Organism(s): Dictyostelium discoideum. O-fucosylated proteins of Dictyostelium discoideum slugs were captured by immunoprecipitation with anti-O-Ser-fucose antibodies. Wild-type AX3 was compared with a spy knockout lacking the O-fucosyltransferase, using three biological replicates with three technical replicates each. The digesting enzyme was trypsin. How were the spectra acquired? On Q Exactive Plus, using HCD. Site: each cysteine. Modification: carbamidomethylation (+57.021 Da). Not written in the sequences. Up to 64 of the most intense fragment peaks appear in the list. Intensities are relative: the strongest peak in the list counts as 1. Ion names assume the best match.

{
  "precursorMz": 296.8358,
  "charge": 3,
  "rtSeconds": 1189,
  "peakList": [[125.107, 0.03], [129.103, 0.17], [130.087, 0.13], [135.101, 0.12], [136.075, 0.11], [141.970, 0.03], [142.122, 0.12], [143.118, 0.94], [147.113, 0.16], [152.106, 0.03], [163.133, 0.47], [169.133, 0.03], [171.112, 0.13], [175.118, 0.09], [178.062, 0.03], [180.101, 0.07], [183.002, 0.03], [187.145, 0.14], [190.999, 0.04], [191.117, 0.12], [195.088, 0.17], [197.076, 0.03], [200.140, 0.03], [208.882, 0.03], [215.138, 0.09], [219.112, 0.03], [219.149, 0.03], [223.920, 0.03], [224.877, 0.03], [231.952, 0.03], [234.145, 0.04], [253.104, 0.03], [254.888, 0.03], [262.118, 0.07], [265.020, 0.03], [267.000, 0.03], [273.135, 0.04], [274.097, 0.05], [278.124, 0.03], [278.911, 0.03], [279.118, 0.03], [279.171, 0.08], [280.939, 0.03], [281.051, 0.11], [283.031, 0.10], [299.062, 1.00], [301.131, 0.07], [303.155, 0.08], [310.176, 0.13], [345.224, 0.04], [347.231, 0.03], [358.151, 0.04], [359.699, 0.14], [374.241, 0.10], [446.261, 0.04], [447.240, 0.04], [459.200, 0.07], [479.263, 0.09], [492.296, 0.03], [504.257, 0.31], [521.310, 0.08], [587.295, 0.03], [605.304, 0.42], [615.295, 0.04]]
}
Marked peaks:
147.113	y1
310.176	y2
447.240	y3
504.257	y4
605.304	y5
303.155	y5(2+)
359.699	y6(2+)
171.112	b2
129.103	y1-H2O
130.087	y1-NH3
587.295	y5-H2O
143.118	a2
358.151	GHY internal
459.200	TGHY internal
136.075	immonium Y
Candidate sequences:
- GILTGHYK, 0.99
PTMs: none
Calculated monoisotopic mass: 887.4865 Da
Intensity explained: 42%
Backbone bonds with an ion: 6 of 7
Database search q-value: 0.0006
Precursor neutral mass: 887.486 Da